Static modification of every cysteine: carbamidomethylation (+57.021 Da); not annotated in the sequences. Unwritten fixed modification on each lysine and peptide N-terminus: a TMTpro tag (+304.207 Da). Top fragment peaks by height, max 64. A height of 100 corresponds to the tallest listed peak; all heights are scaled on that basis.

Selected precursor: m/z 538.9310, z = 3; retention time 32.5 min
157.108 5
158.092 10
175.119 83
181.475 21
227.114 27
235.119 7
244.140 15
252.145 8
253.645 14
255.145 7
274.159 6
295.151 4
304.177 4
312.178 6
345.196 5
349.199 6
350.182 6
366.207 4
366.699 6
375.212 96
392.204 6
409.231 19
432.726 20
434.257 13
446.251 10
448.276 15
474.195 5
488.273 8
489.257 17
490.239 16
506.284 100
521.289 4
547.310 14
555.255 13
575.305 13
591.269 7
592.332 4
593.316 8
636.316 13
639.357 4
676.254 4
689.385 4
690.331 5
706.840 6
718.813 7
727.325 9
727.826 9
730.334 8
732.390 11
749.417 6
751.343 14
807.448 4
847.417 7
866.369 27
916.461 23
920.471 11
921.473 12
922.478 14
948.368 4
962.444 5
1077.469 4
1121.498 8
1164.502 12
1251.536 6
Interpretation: ESDDDSRPPHR
Confidence: 0.99
Formula: C59[13C]7H104N20[15N]2O25
Precursor mass error: -0.4 ppm
Intensity explained: 66%
Cleavages seen: 9 of 10
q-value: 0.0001
Order taken from the database: S6-R7
Marked peaks:
  506.284 y4
  375.212 y6^2+
  175.119 y1
  866.369 b5
  432.726 y7^2+
  409.231 y3
  489.257 y4-NH3
  490.239 y8^2+
  244.140 int(SR)
  253.645 y4^2+
  751.343 b4
  636.316 b3
  434.257 b1
  555.255 b7^2+
  1164.502 y10-NH3
  732.390 y6-NH3
  158.092 y1-NH3
  488.273 y4-H2O
  591.269 y10^2+
  235.119 int(PH)
  847.417 y7-NH3
  749.417 y6
  312.178 y2
  366.699 y6-NH3^2+
  392.204 y3-NH3
  962.444 y8-NH3
  474.195 int(DDSR)
  157.108 y1-H2O
  295.151 y2-NH3
  366.207 y6-H2O^2+
  521.289 b2
  1077.469 y9-NH3

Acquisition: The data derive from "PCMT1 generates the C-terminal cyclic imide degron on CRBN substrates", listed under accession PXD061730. The study covers Homo sapiens and Mus musculus. Experimental condition: run type: fraction series; material: hippocampus; tmt channels: wild type and Crbn knockout mice (4 each); fraction: 14. The proteins were cleaved with trypsin. Instrument = Orbitrap Eclipse; fragmentation = HCD.